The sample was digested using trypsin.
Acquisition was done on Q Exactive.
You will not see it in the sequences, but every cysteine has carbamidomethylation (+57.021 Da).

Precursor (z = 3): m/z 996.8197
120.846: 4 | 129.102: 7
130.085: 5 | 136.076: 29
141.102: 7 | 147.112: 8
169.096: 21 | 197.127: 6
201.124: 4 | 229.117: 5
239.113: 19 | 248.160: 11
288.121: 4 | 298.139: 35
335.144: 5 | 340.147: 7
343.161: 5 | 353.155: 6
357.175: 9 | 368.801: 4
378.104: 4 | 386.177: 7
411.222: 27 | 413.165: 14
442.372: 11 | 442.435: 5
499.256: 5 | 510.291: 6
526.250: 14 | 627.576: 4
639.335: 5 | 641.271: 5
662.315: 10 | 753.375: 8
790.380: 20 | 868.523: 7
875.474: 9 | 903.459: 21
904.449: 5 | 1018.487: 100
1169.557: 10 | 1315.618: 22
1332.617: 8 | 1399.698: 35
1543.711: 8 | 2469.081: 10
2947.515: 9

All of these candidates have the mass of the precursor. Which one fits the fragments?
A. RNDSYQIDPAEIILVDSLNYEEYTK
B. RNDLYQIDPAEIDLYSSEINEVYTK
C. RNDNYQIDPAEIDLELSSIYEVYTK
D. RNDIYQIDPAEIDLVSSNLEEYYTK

B.

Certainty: firm
Peak assignments: 129.102: y1-H2O+ | 130.085: y1-NH3+ | 136.076: imm Y | 141.102: int. PA-CO | 147.112: y1+ | 169.096: int. PA | 201.124: int. DL-CO | 229.117: int. DL | 248.160: y2+ | 298.139: int. PAE | 343.161: int. NDL | 357.175: int. QID | 386.177: b3+ | 411.222: y3+ | 413.165: int. DPAE | 499.256: b4+ | 510.291: y4+ | 526.250: int. PAEID | 639.335: y5+ | 662.315: b5+ | 753.375: y6+ | 790.380: b6+ | 903.459: b7+ | 1018.487: b8+ | 1169.557: y10+ | 1315.618: b11+ | 1332.617: y11+ | 1543.711: b13+